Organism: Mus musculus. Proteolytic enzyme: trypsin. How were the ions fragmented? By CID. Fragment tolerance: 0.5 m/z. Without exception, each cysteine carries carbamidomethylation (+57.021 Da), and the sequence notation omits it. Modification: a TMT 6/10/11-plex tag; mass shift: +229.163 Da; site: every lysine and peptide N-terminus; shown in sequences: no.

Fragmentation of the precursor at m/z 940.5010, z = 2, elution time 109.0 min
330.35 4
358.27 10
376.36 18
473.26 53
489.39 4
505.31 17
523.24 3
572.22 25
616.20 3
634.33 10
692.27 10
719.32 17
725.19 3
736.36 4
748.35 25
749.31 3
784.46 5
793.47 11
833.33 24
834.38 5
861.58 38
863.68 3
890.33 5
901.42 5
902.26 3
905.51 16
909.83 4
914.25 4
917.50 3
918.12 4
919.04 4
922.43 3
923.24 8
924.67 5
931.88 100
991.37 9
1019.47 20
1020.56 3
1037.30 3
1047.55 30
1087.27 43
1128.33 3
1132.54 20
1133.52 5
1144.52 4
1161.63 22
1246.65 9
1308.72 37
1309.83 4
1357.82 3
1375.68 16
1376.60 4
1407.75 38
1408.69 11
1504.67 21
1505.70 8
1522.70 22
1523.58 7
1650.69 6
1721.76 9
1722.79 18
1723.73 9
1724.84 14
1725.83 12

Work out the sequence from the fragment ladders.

Precursor: m/z 940.5010; charge: 2+; neutral mass: 1878.987 Da.

y ions in order from the C-terminus, measured from water plus a proton (19.018):
y1 376.36: +357.34 = K(+229.16)
y2 505.31: +128.95 = E
y3 634.33: +129.02 = E
y4 748.35: +114.02 = N
y5 861.58: +113.23 = L/I
y6 1047.55: +185.97 = W
y7 1161.63: +114.08 = N
y8 1308.72: +147.09 = F
y9 1407.75: +99.03 = V
y10 1522.70: +114.95 = D
Between the last y ion and the whole peptide (MH+): 357.29 = Q with the terminal +229.16

For the b series, read from the N-terminus and start from a proton (1.007):
b2 473.26: +472.25 = a gap that could be D + Q, or E + N, or G + W, or R + S, after taking off the terminal +229.16
b3 572.22: +98.96 = V
b4 719.32: +147.10 = F
b5 833.33: +114.01 = N
b6 1019.47: +186.14 = W
b7 1132.54: +113.07 = L/I
b8 1246.65: +114.11 = N
b9 1375.68: +129.03 = E
b10 1504.67: +128.99 = E
(MH+ - H2O) less the final b ion: 357.31 = K(+229.16)

We match the spectrum to QDVFNWLNEEK, calculated mass 1878.988 Da. Telling L from I takes more than these masses.

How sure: 99%
Ions assigned: a1+ (330.35) | b1+ or y1-H2O+ (358.27) | y1+ (376.36) | b2+ (473.26) | y2+ (505.31) | b3+ (572.22) | y3+ (634.33) | b4+ (719.32) | y4+ (748.35) | y4+ iso1 (749.31) | b5+ (833.33) | b5+ iso1 (834.38) | y5+ (861.58) | precursor-H2O++ (931.88) | b6+ (1019.47) | b6+ iso1 (1020.56) | y6+ (1047.55) | b7+ (1132.54) | b7+ iso1 (1133.52) | y7-NH3+ (1144.52) | y7+ (1161.63) | b8+ (1246.65) | y8+ (1308.72) | y8+ iso1 (1309.83) | b9+ (1375.68) | b9+ iso1 (1376.60) | y9+ (1407.75) | y9+ iso1 (1408.69) | b10+ (1504.67) | y10+ (1522.70) | y10+ iso1 (1523.58)